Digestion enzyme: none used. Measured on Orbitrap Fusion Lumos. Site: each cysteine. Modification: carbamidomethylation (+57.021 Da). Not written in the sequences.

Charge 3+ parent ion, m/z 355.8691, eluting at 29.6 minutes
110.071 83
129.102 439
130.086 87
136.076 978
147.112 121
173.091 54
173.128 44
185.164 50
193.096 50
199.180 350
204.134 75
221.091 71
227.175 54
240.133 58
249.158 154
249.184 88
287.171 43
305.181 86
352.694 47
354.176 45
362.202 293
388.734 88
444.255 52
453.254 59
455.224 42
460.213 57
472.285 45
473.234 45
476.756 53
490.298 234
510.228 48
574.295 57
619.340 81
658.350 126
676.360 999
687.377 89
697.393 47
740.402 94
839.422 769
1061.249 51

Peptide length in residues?
Residues: 10.

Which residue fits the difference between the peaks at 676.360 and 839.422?
Gap of 163.062 observed, consistent with residue mass 163.063 for tyrosine (Y).

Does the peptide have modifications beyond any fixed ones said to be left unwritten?
Nope.

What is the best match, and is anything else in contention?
{"LLYGEKGTGK": 0.99}

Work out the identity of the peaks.
129.102	y1-H2O
130.086	y1-NH3
136.076	imm(Y)
147.112	y1
173.091	y4-NH3²⁺
193.096	internal YG-CO
199.180	a2
204.134	y2
221.091	internal YG
227.175	b2
287.171	y3-H2O
305.181	y3
362.202	y4
472.285	y5-H2O
476.756	y9²⁺
490.298	y5
619.340	y6
658.350	y7-H2O
676.360	y7
839.422	y8